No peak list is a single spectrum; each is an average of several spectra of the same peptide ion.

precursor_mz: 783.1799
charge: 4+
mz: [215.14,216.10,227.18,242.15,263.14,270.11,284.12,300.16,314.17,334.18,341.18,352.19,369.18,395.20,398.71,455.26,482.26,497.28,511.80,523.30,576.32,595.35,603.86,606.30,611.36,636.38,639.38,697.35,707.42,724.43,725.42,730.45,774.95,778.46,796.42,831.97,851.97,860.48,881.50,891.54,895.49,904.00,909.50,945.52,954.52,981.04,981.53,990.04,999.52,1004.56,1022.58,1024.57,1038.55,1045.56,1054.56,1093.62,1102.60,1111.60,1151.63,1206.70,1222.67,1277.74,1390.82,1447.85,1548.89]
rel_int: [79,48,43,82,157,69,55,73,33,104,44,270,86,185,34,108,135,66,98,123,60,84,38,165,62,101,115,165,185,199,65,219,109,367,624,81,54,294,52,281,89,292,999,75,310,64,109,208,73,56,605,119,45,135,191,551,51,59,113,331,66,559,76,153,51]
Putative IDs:
1. GEIKPGDVLIEATSGNTGIALAMIAALKGYR [near certain]
Modifications: none
Molecular formula: C138H233N37O43S
Theoretical neutral mass: 3128.6904 Da
Matched intensity: 85%
Protein's organism: Escherichia coli
Labelled peaks:
- y3+, 395.20
- y4+, 523.30
- y5+, 636.38
- y6+, 707.42
- y7+, 778.46
- y8+, 891.54
- y10+, 1093.62
- y11+, 1206.70
- y11++, 603.86
- y12+, 1277.74
- y12++, 639.38
- y13+, 1390.82
- y14+, 1447.85
- y14++, 724.43
- y15+, 1548.89
- y15++, 774.95
- y16++, 831.97
- y17++, 860.48
- y18++, 904.00
- y19++, 954.52
- y20++, 990.04
- b3+, 300.16
- b7+, 697.35
- b8+, 796.42
- b8++, 398.71
- b9+, 909.50
- b9++, 455.26
- b10+, 1022.58
- b10++, 511.80
- b11+, 1151.63
- b11++, 576.32
- b12+, 1222.67
- b22++, 1054.56
- y11-NH3++, 595.35
- y17-NH3++, 851.97
- y18-NH3++, 895.49
- y19-H2O++, 945.52
- y20-H2O++, 981.04
- y20-NH3++, 981.53
- y22-NH3++, 1102.60
- b22-H2O++, 1045.56
- a9+, 881.50
- int. NT, 216.10
- int. LI, 227.18
- int. GIA, 242.15
- int. PGD, 270.11
- int. IEA, 314.17
- int. PGDV, 369.18
- int. PGDVL, 482.26

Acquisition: The sample is from Escherichia coli. The fragments were produced by HCD.